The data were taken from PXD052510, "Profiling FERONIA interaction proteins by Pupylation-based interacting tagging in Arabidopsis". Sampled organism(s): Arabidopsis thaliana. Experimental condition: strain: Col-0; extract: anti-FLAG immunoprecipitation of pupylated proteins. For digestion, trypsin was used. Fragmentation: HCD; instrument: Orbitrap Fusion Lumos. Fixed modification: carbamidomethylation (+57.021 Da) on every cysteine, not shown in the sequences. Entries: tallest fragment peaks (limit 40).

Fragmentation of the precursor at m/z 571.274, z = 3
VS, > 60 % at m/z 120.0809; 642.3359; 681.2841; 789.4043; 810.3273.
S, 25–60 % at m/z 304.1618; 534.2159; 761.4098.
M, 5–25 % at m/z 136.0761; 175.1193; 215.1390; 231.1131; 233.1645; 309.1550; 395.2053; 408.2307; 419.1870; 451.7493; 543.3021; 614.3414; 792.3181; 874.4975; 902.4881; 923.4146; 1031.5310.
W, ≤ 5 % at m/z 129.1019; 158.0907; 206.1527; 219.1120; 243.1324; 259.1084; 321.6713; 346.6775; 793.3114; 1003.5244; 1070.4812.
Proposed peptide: RPPGYAFLEFDDER (99%)
PTMs: none
Matched intensity: 92%
Backbone bonds with an ion: 8 of 13
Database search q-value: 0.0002
Precursor neutral mass: 1710.800 Da
Stretches of unproven order: R1-A6
Ions assigned: 175.1193 y1, 304.1618 y2, 419.1870 y3, 534.2159 y4, 681.2841 y5, 810.3273 y6, 923.4146 y7, 1070.4812 y8, 642.3359 b6, 321.6713 b6++, 789.4043 b7, 395.2053 b7++, 902.4881 b8, 451.7493 b8++, 1031.5310 b9, 158.0907 y1-NH3, 792.3181 y6-H2O, 614.3414 a6, 761.4098 a7, 874.4975 a8, 215.1390 LE-CO internal, 219.1120 AF internal, 243.1324 LE internal, 120.0809 imm. F, 136.0761 imm. Y